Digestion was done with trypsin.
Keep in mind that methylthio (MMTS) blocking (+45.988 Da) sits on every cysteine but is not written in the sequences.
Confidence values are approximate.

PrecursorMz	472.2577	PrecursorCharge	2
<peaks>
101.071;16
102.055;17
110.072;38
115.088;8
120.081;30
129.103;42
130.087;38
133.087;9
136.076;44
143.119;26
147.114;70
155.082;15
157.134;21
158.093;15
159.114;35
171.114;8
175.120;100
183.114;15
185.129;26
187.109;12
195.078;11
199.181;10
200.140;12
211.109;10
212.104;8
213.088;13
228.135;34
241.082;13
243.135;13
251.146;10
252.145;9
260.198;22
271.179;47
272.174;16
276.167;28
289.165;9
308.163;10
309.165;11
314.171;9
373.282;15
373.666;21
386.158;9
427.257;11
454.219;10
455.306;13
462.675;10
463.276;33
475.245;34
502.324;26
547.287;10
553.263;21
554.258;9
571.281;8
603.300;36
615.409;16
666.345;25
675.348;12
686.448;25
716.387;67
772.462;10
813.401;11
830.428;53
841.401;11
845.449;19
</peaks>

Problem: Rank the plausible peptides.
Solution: INLQWNR (secure)

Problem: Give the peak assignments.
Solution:
  101.071 immonium Q
  158.093 y1-NH3
  175.120 y1
  200.140 a2
  211.109 b2-NH3
  228.135 b2
  289.165 y2
  475.245 y3
  603.300 y4
  716.387 y5
  813.401 y6-NH3
  830.428 y6

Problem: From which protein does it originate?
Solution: Exocyst complex component SEC8 (SEC8, P32855), residues 42 to 48.